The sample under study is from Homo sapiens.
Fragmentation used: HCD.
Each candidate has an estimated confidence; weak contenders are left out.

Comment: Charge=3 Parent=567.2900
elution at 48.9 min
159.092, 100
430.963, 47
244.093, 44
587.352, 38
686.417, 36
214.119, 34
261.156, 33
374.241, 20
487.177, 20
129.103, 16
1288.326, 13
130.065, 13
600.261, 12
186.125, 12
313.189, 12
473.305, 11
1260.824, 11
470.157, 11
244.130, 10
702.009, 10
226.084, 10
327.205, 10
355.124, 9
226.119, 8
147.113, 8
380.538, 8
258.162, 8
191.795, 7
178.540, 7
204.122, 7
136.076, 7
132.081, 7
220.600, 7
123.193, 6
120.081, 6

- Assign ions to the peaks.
  y1-18 (129.103), y1 (147.113), immonium W (159.092), int VN-28 (186.125), int VN (214.119), b2-18 (226.084), b2 (244.093), y2-17 (244.130), y2 (261.156), int VNV (313.189), int NVL (327.205), b3-17 (355.124), y3 (374.241), b4-17 (470.157), y4 (473.305), b4 (487.177), y5 (587.352), b5 (600.261), y6 (686.417)

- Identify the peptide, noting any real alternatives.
  DQQDLVEWVNVLNK, probability 90%